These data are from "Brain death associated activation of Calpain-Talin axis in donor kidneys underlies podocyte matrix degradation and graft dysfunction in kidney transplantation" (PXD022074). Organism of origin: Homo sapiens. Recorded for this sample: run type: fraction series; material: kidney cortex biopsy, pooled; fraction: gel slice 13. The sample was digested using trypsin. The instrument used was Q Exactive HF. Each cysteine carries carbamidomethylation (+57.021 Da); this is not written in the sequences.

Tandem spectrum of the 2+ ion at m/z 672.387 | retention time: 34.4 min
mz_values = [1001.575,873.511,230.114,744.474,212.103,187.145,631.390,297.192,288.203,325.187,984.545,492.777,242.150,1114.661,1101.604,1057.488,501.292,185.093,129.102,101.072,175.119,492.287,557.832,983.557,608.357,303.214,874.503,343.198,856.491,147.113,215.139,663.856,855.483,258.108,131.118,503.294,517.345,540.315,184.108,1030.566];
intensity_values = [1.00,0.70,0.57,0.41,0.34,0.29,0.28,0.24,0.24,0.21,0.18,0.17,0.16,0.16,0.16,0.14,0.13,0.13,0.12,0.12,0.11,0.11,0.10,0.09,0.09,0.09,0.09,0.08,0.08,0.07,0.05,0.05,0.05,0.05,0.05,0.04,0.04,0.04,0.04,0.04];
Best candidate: GATIQELNTIRK
Chance of being right: 0.99
Molecular formula: C57H102N18O19 | Theoretical neutral mass: 1342.7569 Da | Explained intensity: 80% | Cleavages seen: 9 of 11 | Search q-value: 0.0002 | Precursor neutral mass: 1342.759 Da | Residues the ladder does not order: G1-A2, T9-I10
Labelled peaks: 101.072 is a2 | 129.102 is y1-H2O | 147.113 is y1 | 187.145 is internal TI-CO | 212.103 is b3-H2O | 215.139 is internal TI | 230.114 is b3 | 242.150 is internal IQ | 258.108 is internal QE | 303.214 is y2 | 325.187 is b4-H2O | 343.198 is b4 | 492.287 is y8-H2O++ | 492.777 is y8-NH3++ | 501.292 is y8++ | 517.345 is y4 | 557.832 is y9++ | 608.357 is y10++ | 631.390 is y5 | 744.474 is y6 | 856.491 is y7-NH3 | 873.511 is y7 | 983.557 is y8-H2O | 984.545 is y8-NH3 | 1001.575 is y8 | 1114.661 is y9